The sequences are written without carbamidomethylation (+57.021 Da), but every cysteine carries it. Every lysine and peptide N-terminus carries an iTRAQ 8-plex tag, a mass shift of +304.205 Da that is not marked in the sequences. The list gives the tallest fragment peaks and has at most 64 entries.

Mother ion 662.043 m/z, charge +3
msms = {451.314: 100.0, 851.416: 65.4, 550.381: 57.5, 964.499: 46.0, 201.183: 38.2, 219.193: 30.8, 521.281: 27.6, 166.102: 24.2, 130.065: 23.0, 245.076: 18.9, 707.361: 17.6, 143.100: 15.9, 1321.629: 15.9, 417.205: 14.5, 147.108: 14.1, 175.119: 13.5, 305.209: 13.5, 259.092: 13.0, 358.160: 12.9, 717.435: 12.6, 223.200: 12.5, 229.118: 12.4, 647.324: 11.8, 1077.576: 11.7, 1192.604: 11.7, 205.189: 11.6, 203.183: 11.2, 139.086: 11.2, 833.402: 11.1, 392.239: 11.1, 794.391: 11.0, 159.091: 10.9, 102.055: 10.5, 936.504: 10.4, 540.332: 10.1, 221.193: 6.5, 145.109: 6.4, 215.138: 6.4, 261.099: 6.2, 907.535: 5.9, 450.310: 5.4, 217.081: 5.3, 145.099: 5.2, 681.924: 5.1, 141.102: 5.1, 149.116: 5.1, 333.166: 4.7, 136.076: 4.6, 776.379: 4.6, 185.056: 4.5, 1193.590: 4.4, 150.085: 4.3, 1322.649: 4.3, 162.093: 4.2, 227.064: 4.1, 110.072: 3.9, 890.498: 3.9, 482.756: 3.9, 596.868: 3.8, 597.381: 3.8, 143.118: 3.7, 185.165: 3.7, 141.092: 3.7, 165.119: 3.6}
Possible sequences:
* SEWSGLLDELVK [0.99]
Molecular formula: C76[13C]14H146N20[15N]2O27
Intensity explained: 55%
Bond coverage: 10 of 11
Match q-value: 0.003
Observed mass: 1983.107 Da
Order not shown by the fragments: E9-L10
Explained peaks:
* 451.314 = y1
* 550.381 = y2
* 907.535 = y5
* 392.239 = b1
* 521.281 = b2
* 707.361 = b3
* 794.391 = b4
* 851.416 = b5
* 964.499 = b6
* 1077.576 = b7
* 1192.604 = b8
* 890.498 = y5-NH3
* 776.379 = b4-H2O
* 833.402 = b5-H2O
* 936.504 = a6
* 217.081 = internal DE-CO
* 227.064 = internal DE-H2O
* 229.118 = internal LD
* 245.076 = internal DE
* 358.160 = internal LDE
* 102.055 = Imm-E
* 159.091 = Imm-W
* 305.209 = cleaved tag

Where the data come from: The proteins were cleaved with trypsin. Mass spectrometer used: Q Exactive.